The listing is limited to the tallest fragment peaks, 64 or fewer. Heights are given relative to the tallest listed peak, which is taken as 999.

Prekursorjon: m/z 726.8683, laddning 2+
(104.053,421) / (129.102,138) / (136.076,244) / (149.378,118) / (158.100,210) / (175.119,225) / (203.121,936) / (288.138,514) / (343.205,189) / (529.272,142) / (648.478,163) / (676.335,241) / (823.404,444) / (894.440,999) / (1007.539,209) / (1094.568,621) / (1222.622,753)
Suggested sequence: MVGASIAFFGEPAR
Conf.: 99%
PTMs: none | Molecular formula: C66H101N17O18S | Theoretical neutral mass: 1451.7231 Da | Error: -0.7 ppm | Share of listed intensity explained: 87% | Cleavages seen: 10 of 13 | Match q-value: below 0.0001 | Precursor neutral mass: 1451.722 Da | Residues the ladder does not order: M1-V2, G10-E11, P12-A13
Marked peaks: 894.440: y(8); 203.121: a(2); 1222.622: y(12); 1094.568: y(10); 288.138: b(3); 823.404: y(7); 104.053: imm M; 676.335: y(6); 175.119: y(1); 1007.539: y(9); 343.205: y(3); 529.272: y(5)

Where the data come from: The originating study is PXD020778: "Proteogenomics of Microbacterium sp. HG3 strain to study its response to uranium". Sample source (organism): Microbacterium sp. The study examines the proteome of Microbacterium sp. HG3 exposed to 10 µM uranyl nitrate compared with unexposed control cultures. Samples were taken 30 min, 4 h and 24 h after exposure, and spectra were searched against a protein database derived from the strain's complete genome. Sample conditions: strain: HG3. Proteins were digested with trypsin. The data come from Q Exactive HF.